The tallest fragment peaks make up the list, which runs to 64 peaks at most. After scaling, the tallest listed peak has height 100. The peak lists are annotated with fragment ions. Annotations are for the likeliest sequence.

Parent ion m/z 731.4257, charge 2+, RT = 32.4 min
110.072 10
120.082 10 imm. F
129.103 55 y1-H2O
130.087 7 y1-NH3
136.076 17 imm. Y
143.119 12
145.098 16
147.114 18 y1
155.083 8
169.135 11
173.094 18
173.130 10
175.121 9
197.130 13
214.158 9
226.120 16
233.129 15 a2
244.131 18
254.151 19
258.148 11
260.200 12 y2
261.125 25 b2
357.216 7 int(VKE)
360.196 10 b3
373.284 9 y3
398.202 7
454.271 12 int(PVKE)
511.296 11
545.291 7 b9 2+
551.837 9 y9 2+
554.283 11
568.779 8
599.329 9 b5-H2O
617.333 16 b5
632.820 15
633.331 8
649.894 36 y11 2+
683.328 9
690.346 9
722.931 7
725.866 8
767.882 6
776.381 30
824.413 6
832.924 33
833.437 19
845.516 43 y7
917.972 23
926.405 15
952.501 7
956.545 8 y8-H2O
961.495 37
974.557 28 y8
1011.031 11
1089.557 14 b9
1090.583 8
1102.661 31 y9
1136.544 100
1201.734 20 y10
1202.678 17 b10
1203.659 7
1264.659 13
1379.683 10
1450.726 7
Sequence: YPVKEPFVELLK
Est. probability: 0.99
Monoisotopic mass: 1460.8279 Da
Matched intensity: 42%
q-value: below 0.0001
Protein match: Peptidase M16 (C3Y92_01585, A0A4P6HFW0)
Position in protein: 75-86
Precursor neutral mass: 1460.837 Da
Order not fixed by the main ion series: P6-E9
Likely co-fragmented peptide: ATVSGILTADKPINEEMFTR (3+), giving 173.094 b2; 175.121 y1; 554.283 y4; 683.328 y5; 1136.544 y9; 1379.683 y11

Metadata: Recorded for this sample: material: cells; genotype: wild type; treatment: electron donor: methanol; dose: 20 mM; medium: sulfate basal medium with cobalt and vitamin B12; time: mid-exponential phase. Digest: trypsin. Run on Orbitrap Exploris 480, fragmented with HCD.